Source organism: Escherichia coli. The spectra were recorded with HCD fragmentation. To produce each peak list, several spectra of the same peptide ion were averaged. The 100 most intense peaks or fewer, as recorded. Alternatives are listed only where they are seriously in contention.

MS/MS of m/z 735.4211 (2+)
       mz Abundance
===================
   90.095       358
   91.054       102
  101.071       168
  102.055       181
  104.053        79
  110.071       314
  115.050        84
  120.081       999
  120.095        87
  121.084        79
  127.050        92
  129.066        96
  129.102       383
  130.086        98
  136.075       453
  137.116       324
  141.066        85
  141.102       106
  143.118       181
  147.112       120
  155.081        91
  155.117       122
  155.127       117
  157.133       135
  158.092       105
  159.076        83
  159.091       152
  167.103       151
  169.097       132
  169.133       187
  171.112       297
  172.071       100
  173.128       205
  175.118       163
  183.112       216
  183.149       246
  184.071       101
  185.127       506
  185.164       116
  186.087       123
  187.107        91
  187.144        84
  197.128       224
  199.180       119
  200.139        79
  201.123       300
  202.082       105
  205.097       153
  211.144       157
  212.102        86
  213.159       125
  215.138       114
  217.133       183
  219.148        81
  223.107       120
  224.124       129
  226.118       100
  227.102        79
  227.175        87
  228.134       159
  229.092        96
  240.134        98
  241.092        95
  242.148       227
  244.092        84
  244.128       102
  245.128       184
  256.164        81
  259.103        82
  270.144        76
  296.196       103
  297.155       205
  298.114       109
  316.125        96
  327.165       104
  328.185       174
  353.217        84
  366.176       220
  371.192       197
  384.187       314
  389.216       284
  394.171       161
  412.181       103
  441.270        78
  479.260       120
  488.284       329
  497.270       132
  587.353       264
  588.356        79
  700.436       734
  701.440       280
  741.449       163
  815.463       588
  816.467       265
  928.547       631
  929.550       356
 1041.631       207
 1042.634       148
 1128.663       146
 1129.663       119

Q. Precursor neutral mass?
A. From (m/z − 1.00728) × 2 we get 1468.828 Da.

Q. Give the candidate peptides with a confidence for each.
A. LGGNSLLDLVVFGR[Label:13C(6)15N(4)]
Match probability: 99%

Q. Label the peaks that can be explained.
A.
185.127	y1
242.148	y2
389.216	y3
488.284	y4
587.353	y5
700.436	y6
815.463	y7
928.547	y8
1041.631	y9
1128.663	y10
171.112	b2
228.134	b3
412.181	b5-NH3
143.118	a2
200.139	a3
229.092	internal GGN
241.092	internal GNS-H2O
259.103	internal GNS
316.125	internal GGNS
328.185	internal DLV
441.270	internal LDLV
120.081	F immonium
121.084	F immonium 13C
588.356	y5 13C
701.440	y6 13C
816.467	y7 13C
929.550	y8 13C
1042.634	y9 13C
1129.663	y10 13C

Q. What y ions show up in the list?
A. y1, y2, y3, y4, y5, y6, y7, y8, y9 and y10.